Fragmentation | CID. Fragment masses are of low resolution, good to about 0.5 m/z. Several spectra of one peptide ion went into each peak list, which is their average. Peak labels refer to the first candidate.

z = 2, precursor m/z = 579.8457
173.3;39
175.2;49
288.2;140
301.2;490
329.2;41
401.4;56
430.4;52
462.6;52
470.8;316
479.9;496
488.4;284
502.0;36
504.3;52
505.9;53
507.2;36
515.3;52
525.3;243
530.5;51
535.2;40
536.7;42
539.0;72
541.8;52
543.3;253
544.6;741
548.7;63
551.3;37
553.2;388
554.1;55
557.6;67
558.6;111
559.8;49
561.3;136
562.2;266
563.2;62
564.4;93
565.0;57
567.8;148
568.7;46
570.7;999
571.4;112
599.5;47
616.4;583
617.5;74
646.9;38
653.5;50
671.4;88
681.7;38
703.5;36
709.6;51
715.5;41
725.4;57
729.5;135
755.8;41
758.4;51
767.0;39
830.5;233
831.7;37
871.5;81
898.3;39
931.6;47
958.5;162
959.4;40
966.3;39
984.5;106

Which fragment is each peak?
{"y(1)": 175.2, "y(2)": 288.2, "y(3)": 401.4, "y(4)": 488.4, "y(5)": 616.4, "y(6)": 729.5, "y(7)": 830.5, "y(8)": 958.5, "y(8)++": 479.9, "b(3)": 329.2, "b(5)": 543.3, "b(6)": 671.4, "b(7)": 758.4, "b(8)": 871.5, "b(9)": 984.5, "y(8)-H2O++": 470.8, "b(5)-H2O": 525.3, "a(3)": 301.2, "a(5)": 515.3, "prec-H2O++": 570.7, "y(5) iso1": 617.5, "y(8) iso1": 959.4}

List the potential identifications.
1. SIQTLQSIIR (99%)

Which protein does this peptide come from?
Ras GTPase-activating-like protein rng2 (rng2, O14188), residues 421 to 430.

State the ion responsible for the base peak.
Peak m/z 570.7 -> prec-H2O++: the whole peptide after loss of water.

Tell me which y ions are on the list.
y1, y2, y3, y4, y5, y6, y7 and y8.